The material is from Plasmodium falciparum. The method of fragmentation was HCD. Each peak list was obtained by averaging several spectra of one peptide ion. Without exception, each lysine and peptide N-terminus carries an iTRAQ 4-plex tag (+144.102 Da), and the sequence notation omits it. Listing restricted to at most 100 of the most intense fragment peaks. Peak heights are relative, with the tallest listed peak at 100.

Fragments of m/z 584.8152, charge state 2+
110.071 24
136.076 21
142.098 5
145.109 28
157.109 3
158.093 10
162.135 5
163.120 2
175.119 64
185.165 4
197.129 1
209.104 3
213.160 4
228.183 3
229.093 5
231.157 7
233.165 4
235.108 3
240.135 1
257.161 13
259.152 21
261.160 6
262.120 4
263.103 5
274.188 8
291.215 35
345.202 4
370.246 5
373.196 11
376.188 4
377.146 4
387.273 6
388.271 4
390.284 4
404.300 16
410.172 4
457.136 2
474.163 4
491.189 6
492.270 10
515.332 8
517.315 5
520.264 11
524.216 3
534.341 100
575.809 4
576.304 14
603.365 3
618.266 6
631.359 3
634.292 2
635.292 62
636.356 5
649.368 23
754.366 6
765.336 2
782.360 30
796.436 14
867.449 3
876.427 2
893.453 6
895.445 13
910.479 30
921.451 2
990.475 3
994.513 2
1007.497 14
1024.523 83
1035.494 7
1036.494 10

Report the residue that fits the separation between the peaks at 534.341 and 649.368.
The step is 115.027; aspartate (D) has residue mass 115.027 and matches it.

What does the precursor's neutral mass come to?
Neutral mass = 2 × (m/z − 1.00728) = 1167.616 Da.

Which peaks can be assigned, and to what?
175.12: y1 +R
274.19: y2 +V
387.27: y3 +L
534.34: y4 +F
649.37: y5 +D
796.44: y6 +F
910.48: y7 +N
259.15: b1 +N
373.20: b2 +N
520.26: b3 +F
635.29: b4 +D
782.36: b5 +F
895.45: b6 +L
994.51: b7 +V
157.11: y1-H2O
158.09: y1-NH3
257.16: y2-NH3
370.25: y3-NH3
517.32: y4-NH3
631.36: y5-H2O
893.45: y7-NH3
618.27: b4-NH3
765.34: b5-NH3
231.16: a1
345.20: a2
492.27: a3
754.37: a5
867.45: a6
575.81: precursor-H2O++
576.30: precursor-NH3++
185.17: int. LV-CO
213.16: int. LV
233.17: int. FL-CO
235.11: int. FD-CO
261.16: int. FL
262.12: int. NF
263.10: int. FD
376.19: int. DFL
377.15: int. NFD
410.17: int. FDF
524.22: int. NFDF
145.11: cleaved tag

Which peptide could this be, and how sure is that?
NNFDFLVR
Certainty: confident, 99%